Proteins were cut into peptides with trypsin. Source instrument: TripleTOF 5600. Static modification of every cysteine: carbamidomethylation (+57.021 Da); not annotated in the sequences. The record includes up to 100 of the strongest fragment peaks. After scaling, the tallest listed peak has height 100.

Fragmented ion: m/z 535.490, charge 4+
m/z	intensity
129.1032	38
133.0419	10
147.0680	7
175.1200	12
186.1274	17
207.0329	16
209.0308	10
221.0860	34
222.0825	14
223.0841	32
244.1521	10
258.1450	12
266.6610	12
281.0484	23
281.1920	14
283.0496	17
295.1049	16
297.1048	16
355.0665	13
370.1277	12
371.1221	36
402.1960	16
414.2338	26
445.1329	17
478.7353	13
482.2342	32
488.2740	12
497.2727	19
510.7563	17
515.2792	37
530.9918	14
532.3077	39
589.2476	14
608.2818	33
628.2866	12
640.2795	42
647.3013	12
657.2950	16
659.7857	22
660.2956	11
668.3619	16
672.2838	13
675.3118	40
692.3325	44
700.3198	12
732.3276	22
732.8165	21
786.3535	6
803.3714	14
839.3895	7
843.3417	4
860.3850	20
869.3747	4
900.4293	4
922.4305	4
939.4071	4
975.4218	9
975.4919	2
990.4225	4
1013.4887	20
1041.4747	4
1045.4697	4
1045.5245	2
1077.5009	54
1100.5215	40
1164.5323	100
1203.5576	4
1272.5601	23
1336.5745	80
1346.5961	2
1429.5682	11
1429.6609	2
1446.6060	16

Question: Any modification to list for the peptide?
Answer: Yes: oxidation on M15.

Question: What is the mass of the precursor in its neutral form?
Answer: The value is 2137.931 Da, the product of (m/z − 1.00728) and 4.

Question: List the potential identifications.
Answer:
1. GKIDTCQGDSGGPLM(+15.99)CRDR [0.99]

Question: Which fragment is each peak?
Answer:
1164.5323  y(10)
1336.5745  y(12)
1077.5009  y(9)
640.2795  y(11)++
1100.5215  y(10)-CH4SO
675.3118  b(6)
515.2792  b(5)
608.2818  y(11)-CH4SO++
482.2342  y(7)++
414.2338  b(4)
659.7857  y(12)-H2O++
732.8165  y(13)++
1013.4887  y(9)-CH4SO
860.3850  b(8)
497.2727  b(5)-H2O
186.1274  b(2)
1446.6060  y(13)-H2O
402.1960  b(7)++
657.2950  b(6)-H2O
530.9918  parent-H2O++++
803.3714  b(7)
281.1920  b(3)-H2O
589.2476  y(4)-NH3
175.1200  y(1)
258.1450  b(5)++
133.0419  immonium C(cam)
975.4218  b(9)
786.3535  b(7)-NH3
1041.4747  y(18)++

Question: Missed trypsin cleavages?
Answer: 2: after K2 and R17.

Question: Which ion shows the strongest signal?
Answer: The ion y(10) accounts for m/z 1164.5323: the last 10 residues (SGGPLMCRDR), charge 1+.